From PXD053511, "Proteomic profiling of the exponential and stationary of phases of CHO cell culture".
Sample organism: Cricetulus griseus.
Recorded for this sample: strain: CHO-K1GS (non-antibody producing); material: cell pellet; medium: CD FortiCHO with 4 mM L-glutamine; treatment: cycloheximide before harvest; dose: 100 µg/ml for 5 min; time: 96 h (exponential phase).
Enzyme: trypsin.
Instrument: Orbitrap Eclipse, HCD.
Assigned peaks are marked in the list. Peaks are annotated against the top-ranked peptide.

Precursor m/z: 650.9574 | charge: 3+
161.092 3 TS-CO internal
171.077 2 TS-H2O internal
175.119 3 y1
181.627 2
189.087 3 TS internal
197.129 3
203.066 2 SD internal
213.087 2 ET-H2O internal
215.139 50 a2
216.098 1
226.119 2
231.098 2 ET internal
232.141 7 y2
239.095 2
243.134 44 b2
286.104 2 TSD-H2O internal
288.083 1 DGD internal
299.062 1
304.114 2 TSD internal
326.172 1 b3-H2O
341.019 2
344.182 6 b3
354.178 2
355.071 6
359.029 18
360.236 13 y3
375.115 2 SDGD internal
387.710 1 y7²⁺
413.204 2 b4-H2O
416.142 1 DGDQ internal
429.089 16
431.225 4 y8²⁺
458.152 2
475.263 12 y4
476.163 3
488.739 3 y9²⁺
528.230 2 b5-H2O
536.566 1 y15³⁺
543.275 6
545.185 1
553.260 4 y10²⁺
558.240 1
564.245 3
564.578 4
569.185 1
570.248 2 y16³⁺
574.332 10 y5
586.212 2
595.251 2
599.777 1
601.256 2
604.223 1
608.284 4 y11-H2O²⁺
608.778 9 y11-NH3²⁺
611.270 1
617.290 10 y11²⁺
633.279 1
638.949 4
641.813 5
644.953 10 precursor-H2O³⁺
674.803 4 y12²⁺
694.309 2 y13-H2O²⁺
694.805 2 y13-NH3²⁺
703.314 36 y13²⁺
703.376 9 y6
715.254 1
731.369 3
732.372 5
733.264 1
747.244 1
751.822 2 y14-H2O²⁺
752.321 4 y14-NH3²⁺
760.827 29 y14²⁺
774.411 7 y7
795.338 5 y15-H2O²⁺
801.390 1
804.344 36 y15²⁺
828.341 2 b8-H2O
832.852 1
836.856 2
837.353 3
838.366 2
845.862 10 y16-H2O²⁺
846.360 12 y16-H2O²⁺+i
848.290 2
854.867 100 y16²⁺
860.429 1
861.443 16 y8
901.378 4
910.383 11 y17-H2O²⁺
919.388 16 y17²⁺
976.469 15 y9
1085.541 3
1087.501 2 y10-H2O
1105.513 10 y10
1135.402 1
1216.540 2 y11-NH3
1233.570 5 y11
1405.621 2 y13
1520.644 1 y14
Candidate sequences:
1) LETSDGDQEDSAEVDKGR: 99%
Modifications: none | Molecular formula: C76H123N23O37 | Error: +2.7 ppm | Matched intensity: 81% | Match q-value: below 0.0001 | Observed mass: 1949.850 Da